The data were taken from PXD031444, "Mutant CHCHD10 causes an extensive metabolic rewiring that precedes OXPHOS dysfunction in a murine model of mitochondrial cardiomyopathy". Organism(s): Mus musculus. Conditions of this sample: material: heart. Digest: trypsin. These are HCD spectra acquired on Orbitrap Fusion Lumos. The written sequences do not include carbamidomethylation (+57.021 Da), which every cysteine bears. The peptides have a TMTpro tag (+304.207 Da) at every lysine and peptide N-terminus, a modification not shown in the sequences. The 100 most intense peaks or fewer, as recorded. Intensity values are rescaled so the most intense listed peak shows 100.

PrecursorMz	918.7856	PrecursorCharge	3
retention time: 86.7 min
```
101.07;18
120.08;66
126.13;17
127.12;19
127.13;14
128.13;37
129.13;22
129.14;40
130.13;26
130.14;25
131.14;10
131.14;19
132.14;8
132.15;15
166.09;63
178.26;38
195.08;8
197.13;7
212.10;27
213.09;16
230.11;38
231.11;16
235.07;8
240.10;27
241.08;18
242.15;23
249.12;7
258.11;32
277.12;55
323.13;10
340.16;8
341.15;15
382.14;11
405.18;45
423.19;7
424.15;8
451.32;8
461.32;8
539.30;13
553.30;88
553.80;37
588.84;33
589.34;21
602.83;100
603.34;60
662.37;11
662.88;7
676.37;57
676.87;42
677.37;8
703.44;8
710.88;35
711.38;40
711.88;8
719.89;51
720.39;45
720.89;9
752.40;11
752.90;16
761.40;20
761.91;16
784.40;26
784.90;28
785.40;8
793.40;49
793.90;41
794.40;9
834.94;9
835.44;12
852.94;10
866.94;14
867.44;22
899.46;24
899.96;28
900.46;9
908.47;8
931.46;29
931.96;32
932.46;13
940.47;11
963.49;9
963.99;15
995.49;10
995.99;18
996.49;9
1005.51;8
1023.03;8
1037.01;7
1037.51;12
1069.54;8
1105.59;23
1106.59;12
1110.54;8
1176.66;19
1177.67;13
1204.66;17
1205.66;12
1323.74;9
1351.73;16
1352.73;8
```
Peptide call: RIEGGSSNVFSM[Oxidation]FEQTQIQEF (confidence 0.99)
Modifications: oxidation on M12
Error: +2.1 ppm
Observed mass: 2753.335 Da
Peptide ends: one end was not made by the enzyme
Order not fixed by the main ion series: I2-E3, G4-N8, T16-I18, Q19-E20
Peak annotations:
m/z 166.09: y1
m/z 423.19: y3
m/z 461.32: b1
m/z 703.44: b3
m/z 1105.59: b8
m/z 553.30: b8++
m/z 1204.66: b9
m/z 602.83: b9++
m/z 1351.73: b10
m/z 676.37: b10++
m/z 719.89: b11++
m/z 793.40: b12++
m/z 866.94: b13++
m/z 931.46: b14++
m/z 995.49: b15++
m/z 277.12: y2-H2O
m/z 405.18: y3-H2O
m/z 710.88: b11-H2O++
m/z 784.40: b12-H2O++
m/z 1037.01: b16-H2O++
m/z 1037.51: b16-NH3++
m/z 1176.66: a9
m/z 1323.74: a10
m/z 212.10: int(QT-H2O)
m/z 230.11: int(QT)
m/z 235.07: int(SM[Oxidation])
m/z 240.10: int(EQ-H2O)
m/z 242.15: int(QI)
m/z 258.11: int(EQ)
m/z 382.14: int(FSM[Oxidation])
m/z 424.15: int(M[Oxidation]FE)
m/z 101.07: Q immonium
m/z 120.08: F immonium
m/z 126.13: reporter ion
m/z 127.12: reporter ion
m/z 127.13: reporter ion
m/z 128.13: reporter ion
m/z 129.13: reporter ion
m/z 129.14: reporter ion
m/z 130.13: reporter ion
m/z 130.14: reporter ion
m/z 131.14: reporter ion
m/z 131.14: reporter ion
m/z 132.14: reporter ion
m/z 132.15: reporter ion
m/z 553.80: b8++ isotope
m/z 603.34: b9++ isotope
m/z 676.87: b10++ isotope
m/z 677.37: b10++ 2nd isotope
m/z 711.38: b11-H2O++ isotope
m/z 711.88: b11-H2O++ 2nd isotope
m/z 720.39: b11++ isotope
m/z 720.89: b11++ 2nd isotope
m/z 784.90: b12-H2O++ isotope
m/z 785.40: b12-H2O++ 2nd isotope
m/z 793.90: b12++ isotope
m/z 794.40: b12++ 2nd isotope
m/z 867.44: b13++ isotope
m/z 931.96: b14++ isotope
m/z 932.46: b14++ 2nd isotope
m/z 995.99: b15++ isotope
m/z 996.49: b15++ 2nd isotope
m/z 1106.59: b8 isotope
m/z 1177.67: a9 isotope
m/z 1205.66: b9 isotope
m/z 1352.73: b10 isotope